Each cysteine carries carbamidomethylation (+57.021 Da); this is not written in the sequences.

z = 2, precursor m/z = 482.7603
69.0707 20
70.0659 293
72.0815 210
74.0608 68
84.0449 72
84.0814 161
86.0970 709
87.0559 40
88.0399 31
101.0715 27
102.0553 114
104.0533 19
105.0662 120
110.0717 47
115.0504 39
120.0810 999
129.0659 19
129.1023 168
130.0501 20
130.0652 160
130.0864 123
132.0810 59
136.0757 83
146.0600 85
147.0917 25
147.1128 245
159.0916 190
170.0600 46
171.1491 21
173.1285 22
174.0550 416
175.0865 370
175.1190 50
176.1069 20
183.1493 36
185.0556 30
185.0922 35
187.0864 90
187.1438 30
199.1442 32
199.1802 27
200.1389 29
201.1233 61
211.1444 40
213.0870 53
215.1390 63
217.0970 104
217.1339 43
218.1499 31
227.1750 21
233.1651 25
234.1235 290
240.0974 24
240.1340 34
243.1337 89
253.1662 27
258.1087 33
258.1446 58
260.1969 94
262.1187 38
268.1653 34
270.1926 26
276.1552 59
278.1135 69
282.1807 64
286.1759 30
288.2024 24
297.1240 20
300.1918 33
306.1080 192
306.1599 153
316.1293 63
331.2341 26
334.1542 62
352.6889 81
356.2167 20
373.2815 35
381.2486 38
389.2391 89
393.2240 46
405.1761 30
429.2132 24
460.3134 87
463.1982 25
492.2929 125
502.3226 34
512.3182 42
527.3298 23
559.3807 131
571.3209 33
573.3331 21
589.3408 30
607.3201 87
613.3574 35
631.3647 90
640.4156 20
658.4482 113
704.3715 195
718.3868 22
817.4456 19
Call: FWEIIEK
Confidence: 99%
Modifications: none
Molecular formula: C48H69N9O12
Precursor mass error: -0.5 ppm
Intensity explained: 39%
Bonds covered: 6 of 6
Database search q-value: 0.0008
Organism: Dicentrarchus labrax
Order not shown by the fragments: none
Ions assigned: {"imm. E-18": 84.04, "imm. K-17": 84.08, "imm. L/I": 86.10, "imm. E": 102.06, "imm. F": 120.08, "y1-18": 129.10, "y1-17": 130.09, "y1": 147.11, "imm. W": 159.09, "y2-18": 258.14, "y2": 276.16, "a2": 306.16, "b2": 334.15, "internal EII": 356.22, "y3": 389.24, "internal WEI": 429.21, "b3": 463.20, "y4": 502.32, "y5-18": 613.36, "y5": 631.36, "y6": 817.45}

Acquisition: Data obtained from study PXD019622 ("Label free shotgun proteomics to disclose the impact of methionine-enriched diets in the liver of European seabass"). Source organism: Dicentrarchus labrax. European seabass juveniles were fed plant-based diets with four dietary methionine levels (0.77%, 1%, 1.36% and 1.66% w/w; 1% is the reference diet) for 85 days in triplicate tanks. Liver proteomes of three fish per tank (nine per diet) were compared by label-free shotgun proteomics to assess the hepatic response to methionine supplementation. Recorded for this sample: material: liver; time: 85 days of feeding. The enzyme used for digestion was trypsin. Spectra from Q Exactive.